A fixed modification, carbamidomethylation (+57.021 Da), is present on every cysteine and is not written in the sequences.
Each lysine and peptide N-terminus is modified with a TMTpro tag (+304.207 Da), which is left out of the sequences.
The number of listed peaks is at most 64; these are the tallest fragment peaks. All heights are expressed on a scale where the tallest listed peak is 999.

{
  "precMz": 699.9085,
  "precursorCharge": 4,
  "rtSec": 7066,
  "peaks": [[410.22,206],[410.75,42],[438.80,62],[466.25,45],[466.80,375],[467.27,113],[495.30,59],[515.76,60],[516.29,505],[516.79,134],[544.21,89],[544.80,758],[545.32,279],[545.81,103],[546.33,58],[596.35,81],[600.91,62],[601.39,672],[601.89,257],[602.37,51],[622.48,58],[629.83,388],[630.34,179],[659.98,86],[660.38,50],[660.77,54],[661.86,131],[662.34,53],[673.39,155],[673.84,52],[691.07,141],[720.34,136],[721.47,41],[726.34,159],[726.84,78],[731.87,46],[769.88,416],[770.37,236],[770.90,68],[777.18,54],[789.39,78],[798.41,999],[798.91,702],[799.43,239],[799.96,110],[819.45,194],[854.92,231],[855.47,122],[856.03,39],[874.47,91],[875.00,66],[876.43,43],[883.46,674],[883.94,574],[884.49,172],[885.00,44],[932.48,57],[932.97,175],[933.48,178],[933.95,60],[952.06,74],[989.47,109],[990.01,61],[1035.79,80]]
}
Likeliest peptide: SGGTLVLVGLGSEMTTIPLLHAAVR
Posterior probability: 0.99
Elemental formula: C118[13C]7H215N31[15N]2O36S | Precursor mass error: +5.2 ppm | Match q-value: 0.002 | Protein: Sorbitol dehydrogenase (SORD, F6XVN0) | Location: 266-290 | Taxon: Macaca mulatta | Precursor neutral mass: 2795.605 Da | Residues whose order the peaks leave open: S1-L5, T15-I17, P18-R25
Fragment annotation: 596.35 = y11(2+); 661.86 = y12(2+); 673.39 = b12(2+); 720.34 = b5; 721.47 = b5 iso1; 726.34 = y13(2+); 769.88 = y14(2+); 798.41 = y15(2+); 819.45 = b6; 854.92 = y16(2+); 876.43 = y8; 883.46 = y17(2+); 932.48 = b7; 933.48 = y18(2+); 989.47 = y9 or y19(2+)

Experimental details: Taxon: Macaca mulatta. Sample conditions: run type: fraction series; material: seminal fluid; mixed conditions: pre-THC, moderate THC, heavy THC and post-discontinuation samples plus pooled reference. Proteolysis was carried out with trypsin. Which instrument? Orbitrap Fusion. Fragments were measured at unit resolution, so match them within 0.5 m/z.